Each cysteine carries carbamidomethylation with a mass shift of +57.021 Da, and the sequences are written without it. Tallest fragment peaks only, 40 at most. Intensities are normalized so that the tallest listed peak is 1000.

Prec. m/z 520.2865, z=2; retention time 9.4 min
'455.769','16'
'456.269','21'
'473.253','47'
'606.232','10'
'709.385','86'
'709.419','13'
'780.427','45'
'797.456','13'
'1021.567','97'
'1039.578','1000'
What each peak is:
ion	m/z
y4+	473.25
y8++	455.77
y6-NH3+	709.39
Possible peptides:
#1 ELAPRPNSR (confidence 90%)
Calculated mass: 1038.5570 Da
Mass error: +1.4 ppm
Intensity explained: 11%
Bond coverage: 2 of 8
Measured neutral mass: 1038.558 Da
Residues the ladder does not order: L2-R5, P6-R9

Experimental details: Source species: Arabidopsis thaliana. Conditions of this sample: material: seedlings; time: 10 days; extract: anti-GFP immunoprecipitation. Digestion protease: trypsin. Acquisition: CID on timsTOF Pro.